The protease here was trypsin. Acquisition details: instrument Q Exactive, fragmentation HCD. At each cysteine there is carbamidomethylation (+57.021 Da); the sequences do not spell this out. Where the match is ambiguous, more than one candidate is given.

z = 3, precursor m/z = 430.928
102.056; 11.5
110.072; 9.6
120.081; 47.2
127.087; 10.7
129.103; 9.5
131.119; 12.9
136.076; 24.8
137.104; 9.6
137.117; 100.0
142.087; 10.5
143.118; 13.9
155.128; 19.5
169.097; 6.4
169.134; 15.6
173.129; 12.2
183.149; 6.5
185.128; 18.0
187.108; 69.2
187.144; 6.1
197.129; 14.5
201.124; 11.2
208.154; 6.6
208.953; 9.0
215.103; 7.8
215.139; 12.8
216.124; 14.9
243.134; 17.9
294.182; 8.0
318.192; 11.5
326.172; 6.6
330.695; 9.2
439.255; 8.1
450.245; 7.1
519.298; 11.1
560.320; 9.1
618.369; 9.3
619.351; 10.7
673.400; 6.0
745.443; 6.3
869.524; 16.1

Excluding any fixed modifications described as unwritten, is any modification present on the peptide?
Yes, this peptide has a heavy SILAC label on K4 and a heavy SILAC label on K11.

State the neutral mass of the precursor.
Applying (m/z − 1.00728) × 3 yields 1289.762 Da.

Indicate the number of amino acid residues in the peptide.
11 residues.

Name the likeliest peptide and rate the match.
DVAK[Label:13C(6)15N(2)]PVIELYK[Label:13C(6)15N(2)] (99%)

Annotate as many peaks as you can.
- 155.128: y1+ +K[Label:13C(6)15N(2)]
- 318.192: y2+ +Y
- 560.320: y4+ +EL
- 673.400: y5+ +I
- 869.524: y7+ +PV
- 215.103: b2+ +DV
- 519.298: b5+ +AK[Label:13C(6)15N(2)]P
- 618.369: b6+ +V
- 137.117: y1-H2O+
- 187.108: a2+
- 439.255: internal PVIE
- 102.056: immonium E
- 136.076: immonium Y

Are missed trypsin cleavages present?
The peptide contains none.

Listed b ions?
b2, b5 and b6.

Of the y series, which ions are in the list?
y1, y2, y4, y5 and y7.